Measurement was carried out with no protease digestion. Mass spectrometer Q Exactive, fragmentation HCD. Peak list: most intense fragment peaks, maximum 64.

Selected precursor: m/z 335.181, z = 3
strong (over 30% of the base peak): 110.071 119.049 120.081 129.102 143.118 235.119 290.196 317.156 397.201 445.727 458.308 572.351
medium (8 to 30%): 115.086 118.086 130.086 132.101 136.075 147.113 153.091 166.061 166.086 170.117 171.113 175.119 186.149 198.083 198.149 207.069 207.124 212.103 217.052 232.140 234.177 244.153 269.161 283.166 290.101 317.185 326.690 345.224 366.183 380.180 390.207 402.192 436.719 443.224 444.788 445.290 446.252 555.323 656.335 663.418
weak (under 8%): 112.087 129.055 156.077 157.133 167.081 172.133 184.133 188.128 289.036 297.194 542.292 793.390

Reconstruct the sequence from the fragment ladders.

The uncharged mass of the precursor at m/z 335.181 (3+) is 1002.521 Da.

The y series is read from the C-terminus and starts from water plus a proton (19.018):
y1 132.101: +113.083 = L/I
y2 269.161: +137.060 = H
y4 443.224: +174.063 = a gap that could be A + C, or S + S
y5 542.292: +99.068 = V
y6 656.335: +114.043 = N
y7 793.390: +137.055 = H
Step from the final y ion to the whole peptide (MH+): 210.14 = a gap that could be L/I + P

The steps fix (210.14 Da)HNV(174.063 Da)HL, where a mass stands for residues that they leave open. Each L may be isoleucine.

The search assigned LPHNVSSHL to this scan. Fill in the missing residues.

The gap of 210.14 is LP, calculated 210.137.
The gap of 174.063 is SS, calculated 174.064.
The peptide's calculated mass is 1002.525 Da.

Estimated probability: 0.99
Fragment assignments:
110.07 imm. H
132.10 y_1
269.16 y_2
397.20 y_7 2+
436.72 b_8 2+
443.22 y_4
445.73 y_8 2+
542.29 y_5
656.34 y_6
793.39 y_7